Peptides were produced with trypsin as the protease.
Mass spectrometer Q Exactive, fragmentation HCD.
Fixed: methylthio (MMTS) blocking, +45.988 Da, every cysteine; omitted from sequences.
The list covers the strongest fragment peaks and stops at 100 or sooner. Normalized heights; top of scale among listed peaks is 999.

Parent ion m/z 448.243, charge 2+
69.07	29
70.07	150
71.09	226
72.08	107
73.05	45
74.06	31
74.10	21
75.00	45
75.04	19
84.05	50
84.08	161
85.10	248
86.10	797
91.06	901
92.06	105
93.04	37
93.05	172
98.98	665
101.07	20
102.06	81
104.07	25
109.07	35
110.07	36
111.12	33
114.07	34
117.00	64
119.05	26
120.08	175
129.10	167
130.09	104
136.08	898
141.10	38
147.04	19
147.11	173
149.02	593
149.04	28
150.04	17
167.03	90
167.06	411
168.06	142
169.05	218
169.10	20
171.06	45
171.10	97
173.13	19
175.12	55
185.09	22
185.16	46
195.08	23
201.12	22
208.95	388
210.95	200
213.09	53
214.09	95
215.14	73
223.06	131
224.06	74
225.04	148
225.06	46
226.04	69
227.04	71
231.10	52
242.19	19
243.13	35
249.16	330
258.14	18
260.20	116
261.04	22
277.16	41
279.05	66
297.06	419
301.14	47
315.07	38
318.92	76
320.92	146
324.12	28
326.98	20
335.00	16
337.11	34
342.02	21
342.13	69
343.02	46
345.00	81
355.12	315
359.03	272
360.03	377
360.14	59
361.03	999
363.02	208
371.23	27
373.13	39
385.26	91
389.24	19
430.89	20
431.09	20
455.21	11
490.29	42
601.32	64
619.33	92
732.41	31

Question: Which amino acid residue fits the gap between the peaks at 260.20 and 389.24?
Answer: The match is glutamate (E): gap 129.04, residue mass 129.04.

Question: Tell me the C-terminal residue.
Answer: Residue: lysine (K).

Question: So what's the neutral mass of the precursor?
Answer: (m/z − 1.00728) × 2 = 894.471 Da.

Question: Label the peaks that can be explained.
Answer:
74.06 → imm T
84.05 → imm E-18
84.08 → imm K-17
86.10 → imm L/I
102.06 → imm E
129.10 → y1-18
130.09 → y1-17
136.08 → imm Y
147.11 → y1
242.19 → y2-18
249.16 → a2
260.20 → y2
277.16 → b2
342.13 → int ETE-18
360.14 → int ETE
371.23 → y3-18
389.24 → y3
490.29 → y4
601.32 → y5-18
619.33 → y5
732.41 → y6

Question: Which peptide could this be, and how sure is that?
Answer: YIETELK
Conf.: very high, 99%

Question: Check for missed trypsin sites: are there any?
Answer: No site was missed.

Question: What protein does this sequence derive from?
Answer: Splicing factor C9orf78 (C9orf78, Q9NZ63), residues 118 to 124.

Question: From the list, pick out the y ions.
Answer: y1, y2, y3, y4, y5 and y6.